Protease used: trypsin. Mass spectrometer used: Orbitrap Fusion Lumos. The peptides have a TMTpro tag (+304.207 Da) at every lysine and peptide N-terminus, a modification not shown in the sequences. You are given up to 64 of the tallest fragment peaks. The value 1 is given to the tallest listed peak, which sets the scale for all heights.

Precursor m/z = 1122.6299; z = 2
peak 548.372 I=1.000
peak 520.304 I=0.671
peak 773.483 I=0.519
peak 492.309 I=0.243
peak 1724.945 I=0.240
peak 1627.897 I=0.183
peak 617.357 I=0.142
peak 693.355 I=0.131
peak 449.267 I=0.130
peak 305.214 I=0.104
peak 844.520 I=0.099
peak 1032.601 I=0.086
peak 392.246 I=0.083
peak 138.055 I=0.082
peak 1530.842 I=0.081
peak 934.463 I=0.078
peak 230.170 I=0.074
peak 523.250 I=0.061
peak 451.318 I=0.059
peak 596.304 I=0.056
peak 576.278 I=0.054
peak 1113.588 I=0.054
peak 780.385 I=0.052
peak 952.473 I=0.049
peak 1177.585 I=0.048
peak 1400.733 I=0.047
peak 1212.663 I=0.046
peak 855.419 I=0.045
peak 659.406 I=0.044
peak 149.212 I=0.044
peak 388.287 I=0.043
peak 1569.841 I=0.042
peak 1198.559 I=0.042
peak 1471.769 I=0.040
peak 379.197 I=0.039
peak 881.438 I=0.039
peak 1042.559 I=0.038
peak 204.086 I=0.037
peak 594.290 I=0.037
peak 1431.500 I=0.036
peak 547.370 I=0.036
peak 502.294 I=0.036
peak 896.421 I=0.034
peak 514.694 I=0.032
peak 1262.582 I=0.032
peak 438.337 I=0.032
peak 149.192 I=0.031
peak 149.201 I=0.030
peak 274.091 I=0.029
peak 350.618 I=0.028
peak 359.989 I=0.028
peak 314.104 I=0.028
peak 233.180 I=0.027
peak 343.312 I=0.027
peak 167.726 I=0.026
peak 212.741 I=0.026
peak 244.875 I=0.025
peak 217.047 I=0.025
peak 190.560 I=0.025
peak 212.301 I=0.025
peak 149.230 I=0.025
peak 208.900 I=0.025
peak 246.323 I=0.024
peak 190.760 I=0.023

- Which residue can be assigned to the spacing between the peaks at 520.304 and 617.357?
  The residue mass of proline (P) is 97.053, which matches the gap of 97.053.

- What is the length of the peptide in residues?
  Number of residues: 18.

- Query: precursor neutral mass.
  2243.245 Da; that is (m/z − 1.00728) times 2.

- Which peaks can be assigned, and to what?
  {"451.318": "y(1) +K", "548.372": "y(2) +P", "773.483": "y(4) +PQ", "844.520": "y(5) +A", "1032.601": "y(7) +ST", "1530.842": "y(13)", "1627.897": "y(14) +P", "1724.945": "y(15) +P", "392.246": "b(1) +S", "449.267": "b(2) +G", "520.304": "b(3) +A", "617.357": "b(4) +P", "1113.588": "b(10)", "1212.663": "b(11) +V", "1400.733": "b(13) +ST", "1471.769": "b(14) +A", "659.406": "y(3)-NH3", "502.294": "b(3)-H2O", "492.309": "a(3)", "379.197": "int. PPPS", "523.250": "int. PPPSGS", "305.214": "whole tag"}

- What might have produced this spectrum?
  {"SGAPPPSGSAVSTAPQPK": "very high, 99%"}